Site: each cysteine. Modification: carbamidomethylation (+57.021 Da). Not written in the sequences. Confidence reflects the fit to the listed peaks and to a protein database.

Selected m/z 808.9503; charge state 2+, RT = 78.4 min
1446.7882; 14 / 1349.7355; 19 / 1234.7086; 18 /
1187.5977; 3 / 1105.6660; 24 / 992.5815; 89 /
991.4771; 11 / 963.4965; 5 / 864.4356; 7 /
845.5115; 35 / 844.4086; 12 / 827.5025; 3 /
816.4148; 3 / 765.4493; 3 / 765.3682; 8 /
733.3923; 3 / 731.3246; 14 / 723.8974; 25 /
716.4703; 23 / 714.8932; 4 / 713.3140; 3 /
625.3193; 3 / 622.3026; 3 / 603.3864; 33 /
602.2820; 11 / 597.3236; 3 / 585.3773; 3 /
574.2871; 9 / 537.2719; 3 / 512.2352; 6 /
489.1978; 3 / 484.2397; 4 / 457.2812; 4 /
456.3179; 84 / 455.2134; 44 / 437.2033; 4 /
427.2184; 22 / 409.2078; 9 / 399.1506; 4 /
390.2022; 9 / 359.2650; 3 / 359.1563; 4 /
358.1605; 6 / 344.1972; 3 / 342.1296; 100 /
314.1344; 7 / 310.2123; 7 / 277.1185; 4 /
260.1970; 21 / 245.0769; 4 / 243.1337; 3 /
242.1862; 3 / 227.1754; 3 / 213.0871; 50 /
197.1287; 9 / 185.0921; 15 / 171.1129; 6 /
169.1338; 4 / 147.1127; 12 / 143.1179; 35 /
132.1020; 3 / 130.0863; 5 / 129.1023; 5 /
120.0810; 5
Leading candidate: GIPDEIFELFPVLK
Match probability: 99%
Molecular formula: C79H121N15O21
Mass error: -0.1 ppm
Matched intensity: 86%
Backbone bonds with an ion: 12 of 13
Fragment ions:
- 342.1296: internal PDE
- 992.5815: y8
- 456.3179: y4
- 213.0871: internal PD
- 455.2134: internal IPDE
- 143.1179: a2
- 845.5115: y7
- 603.3864: y5
- 723.8974: y12++
- 1105.6660: y9
- 716.4703: y6
- 260.1970: y2
- 1349.7355: y11
- 1234.7086: y10
- 185.0921: internal PD-CO
- 1446.7882: y12
- 731.3246: internal PDEIFE
- 147.1127: y1
- 602.2820: internal PDEIF
- 390.2022: internal EIF
- 197.1287: internal PV
- 310.2123: internal PVL
- 171.1129: b2
- 512.2352: b5
- 358.1605: internal DEI
- 130.0863: y1-NH3
- 120.0810: imm(F)
- 129.1023: y1-H2O
- 245.0769: internal DE
- 457.2812: internal LFPV
- 484.2397: a5
- 169.1338: internal PV-CO
- 277.1185: internal FE
- 714.8932: y12-H2O++
- 242.1862: y2-H2O
- 243.1337: internal EI
- 597.3236: a6
- 827.5025: y7-H2O
- 537.2719: internal FELF
- 359.2650: y3
- 625.3193: b6
- 344.1972: internal FPV

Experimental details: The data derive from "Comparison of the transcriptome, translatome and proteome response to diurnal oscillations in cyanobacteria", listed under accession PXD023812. Sample from Synechocystis sp. PCC 6803 substr. GT-I. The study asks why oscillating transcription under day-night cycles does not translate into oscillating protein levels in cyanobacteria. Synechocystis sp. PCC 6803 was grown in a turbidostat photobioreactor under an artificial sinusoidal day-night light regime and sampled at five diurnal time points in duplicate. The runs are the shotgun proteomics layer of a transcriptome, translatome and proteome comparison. Conditions of this sample: strain: PCC 6803 substrain GT-I; material: cells; medium: BG-11; setting: turbidostat photobioreactor, artificial day-night light regime, 7% CO2. The proteins had been digested by trypsin. MS/MS on Q Exactive HF, fragmentation by HCD.